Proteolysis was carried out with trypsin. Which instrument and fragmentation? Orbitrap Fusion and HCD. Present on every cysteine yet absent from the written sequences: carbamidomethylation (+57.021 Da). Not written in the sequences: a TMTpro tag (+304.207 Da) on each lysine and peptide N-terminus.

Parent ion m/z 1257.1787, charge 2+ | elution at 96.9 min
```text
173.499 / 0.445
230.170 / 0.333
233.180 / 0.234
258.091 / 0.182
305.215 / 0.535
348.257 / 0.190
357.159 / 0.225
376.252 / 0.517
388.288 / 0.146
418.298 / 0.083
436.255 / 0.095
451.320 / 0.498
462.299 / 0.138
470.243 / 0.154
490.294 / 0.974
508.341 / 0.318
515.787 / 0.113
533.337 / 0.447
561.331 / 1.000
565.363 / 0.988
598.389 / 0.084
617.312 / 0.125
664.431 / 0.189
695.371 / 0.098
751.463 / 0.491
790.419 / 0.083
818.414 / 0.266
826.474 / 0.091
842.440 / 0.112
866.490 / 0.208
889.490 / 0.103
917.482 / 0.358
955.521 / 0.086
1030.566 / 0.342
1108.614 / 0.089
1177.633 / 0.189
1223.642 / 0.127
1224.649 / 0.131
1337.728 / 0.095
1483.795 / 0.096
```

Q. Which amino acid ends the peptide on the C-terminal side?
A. Lysine, i.e. K.

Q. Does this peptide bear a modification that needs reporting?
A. None to report.

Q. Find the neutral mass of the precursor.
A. 2512.343 Da, calculated as (m/z − 1.00728) × 2.

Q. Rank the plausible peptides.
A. ANAPCVIFIDELDSVGGK (prob. 99%)

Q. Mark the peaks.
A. b3 561.33, y3 565.36, b2 490.29, whole tag 305.22, b1 376.25, y1 451.32, y5 751.46, a3 533.34, b6 917.48, b7 1030.57, y2 508.34, b5 818.41, internal PCV 357.16, y6 866.49, a1 348.26, b8 1177.63, y4 664.43, internal PC 258.09, internal PCVI 470.24, a2 462.30, y9 M+1 1224.65, y9 1223.64, internal PCVIF 617.31, a6 889.49, y11 1483.80, y8 1108.61, a5 790.42